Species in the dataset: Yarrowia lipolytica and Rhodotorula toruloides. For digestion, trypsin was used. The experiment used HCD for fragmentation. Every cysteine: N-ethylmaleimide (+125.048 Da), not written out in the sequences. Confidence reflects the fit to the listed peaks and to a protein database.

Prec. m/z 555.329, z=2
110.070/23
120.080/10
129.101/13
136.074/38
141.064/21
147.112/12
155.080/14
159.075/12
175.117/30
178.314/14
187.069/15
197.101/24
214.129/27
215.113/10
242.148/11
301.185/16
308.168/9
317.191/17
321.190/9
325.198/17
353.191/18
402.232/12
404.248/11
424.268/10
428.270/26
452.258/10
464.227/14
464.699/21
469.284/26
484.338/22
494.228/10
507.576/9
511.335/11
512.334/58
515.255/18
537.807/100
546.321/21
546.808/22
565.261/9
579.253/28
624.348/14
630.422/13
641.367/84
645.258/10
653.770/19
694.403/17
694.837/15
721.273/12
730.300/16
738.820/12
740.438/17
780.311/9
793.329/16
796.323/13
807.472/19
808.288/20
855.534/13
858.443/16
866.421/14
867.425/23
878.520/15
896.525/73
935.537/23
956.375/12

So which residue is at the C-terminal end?
Arginine, i.e. R.

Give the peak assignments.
{"y1": 175.117, "y7": 641.367, "y7(2+)": 321.190, "y8": 740.438, "y10": 896.525, "b2": 214.129, "b5": 469.284, "b8": 694.403, "b9": 807.472, "b9(2+)": 404.248, "b10": 878.520, "b11": 935.537, "y2-NH3": 215.113, "y7-NH3": 624.348, "b2-NH3": 197.101, "b4-NH3": 353.191, "b5-NH3": 452.258, "precursor-H2O(2+)": 546.321, "precursor-NH3(2+)": 546.808, "internal AGL": 242.148}

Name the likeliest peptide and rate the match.
GRGVVPAGLAGR
Probability correct: 99%

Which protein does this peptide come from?
RHTO0S28e00584g1_1 (RHTO0S_28e00584g, A0A061BRA2, Rhodotorula toruloides), residues 633 to 644; number of other genes with the same peptide: 1.

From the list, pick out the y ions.
y1, y7, y8 and y10.

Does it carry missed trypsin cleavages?
1, after R2.

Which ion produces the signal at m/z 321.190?
The ion y7(2+) accounts for m/z 321.190: the last 7 residues (PAGLAGR), charge 2+.